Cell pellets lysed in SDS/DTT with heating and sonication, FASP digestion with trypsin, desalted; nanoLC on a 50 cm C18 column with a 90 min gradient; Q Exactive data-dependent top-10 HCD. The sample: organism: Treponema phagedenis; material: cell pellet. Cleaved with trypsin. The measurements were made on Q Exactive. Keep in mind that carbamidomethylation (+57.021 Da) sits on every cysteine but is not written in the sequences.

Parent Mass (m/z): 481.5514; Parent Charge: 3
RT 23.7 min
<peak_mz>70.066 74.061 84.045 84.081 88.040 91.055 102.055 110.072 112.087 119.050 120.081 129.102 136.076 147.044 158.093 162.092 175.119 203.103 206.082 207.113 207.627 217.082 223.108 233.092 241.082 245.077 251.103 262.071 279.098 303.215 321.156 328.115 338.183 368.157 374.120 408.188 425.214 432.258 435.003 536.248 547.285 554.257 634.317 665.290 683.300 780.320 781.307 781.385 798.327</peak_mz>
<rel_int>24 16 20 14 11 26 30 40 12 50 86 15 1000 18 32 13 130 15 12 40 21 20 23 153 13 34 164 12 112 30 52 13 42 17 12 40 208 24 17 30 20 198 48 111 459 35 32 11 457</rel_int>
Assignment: TEHM(ox)FFSDEKR, probability 90%
Molecular formula: C62H91N17O21S | Calculated monoisotopic mass: 1441.6296 Da | Mass error: +1.9 ppm | Intensity explained: 14% | Stretches of unproven order: T1-H3, M4-F5
Explained peaks:
y1 175.119
imm(F) 120.081
y5 634.317
imm(H) 110.072
y1-NH3 158.093
imm(E) 102.055
y2 303.215
y3 432.258
y3-H2O²⁺ 207.627
imm(E-H2O) 84.045
y4 547.285
b3 368.157
a1 74.061
a2 203.103
imm(K-NH3) 84.081
imm(R-NH3) 112.087
imm(D) 88.040
y6 781.385
Further peaks fit a co-eluting peptide: YDEESYR [z=2] - b2 279.098, y2 338.183, y3 425.214, y4 554.257, y5 683.300, y6 798.327